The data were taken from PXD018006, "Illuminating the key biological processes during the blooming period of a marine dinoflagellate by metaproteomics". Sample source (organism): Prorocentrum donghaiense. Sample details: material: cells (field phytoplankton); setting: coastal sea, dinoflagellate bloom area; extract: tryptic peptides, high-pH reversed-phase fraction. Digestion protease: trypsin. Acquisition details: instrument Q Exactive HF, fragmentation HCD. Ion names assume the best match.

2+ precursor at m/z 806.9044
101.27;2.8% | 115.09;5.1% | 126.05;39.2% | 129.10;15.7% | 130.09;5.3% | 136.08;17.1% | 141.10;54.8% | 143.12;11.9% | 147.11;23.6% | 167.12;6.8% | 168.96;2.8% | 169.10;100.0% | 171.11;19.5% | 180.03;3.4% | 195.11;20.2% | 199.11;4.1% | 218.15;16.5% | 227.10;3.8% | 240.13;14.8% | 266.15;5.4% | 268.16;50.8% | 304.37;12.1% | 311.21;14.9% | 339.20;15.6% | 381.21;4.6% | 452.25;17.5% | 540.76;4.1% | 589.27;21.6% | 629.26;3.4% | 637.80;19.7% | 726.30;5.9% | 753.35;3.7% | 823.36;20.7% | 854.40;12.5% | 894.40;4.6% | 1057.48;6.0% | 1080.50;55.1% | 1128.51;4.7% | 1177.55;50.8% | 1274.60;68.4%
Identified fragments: y1-18 129.10, y1-17 130.09, immonium Y 136.08, int(AP-28) 141.10, a2 143.12, y1 147.11, int(PP-28) 167.12, int(AP) 169.10, b2 171.11, int(PP) 195.11, int(PE-28) 199.11, y2 218.15, int(PE) 227.10, int(APA) 240.13, int(PAP) 266.15, b3 268.16, a4 311.21, b4 339.20, y3 381.21, y4 452.25, y10^2 589.27, y11^2 637.80, int(PPETWD) 726.30, y6 753.35, y7 854.40, y9 1080.50, y10 1177.55, y11 1274.60
Candidate: VAPAPPPETWDAYAK (prob. 99%)
Elemental formula: C76H109N17O22
Intensity explained: 86%
Backbone bonds with an ion: 11 of 14
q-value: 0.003
Peptide ends: one end was not made by the enzyme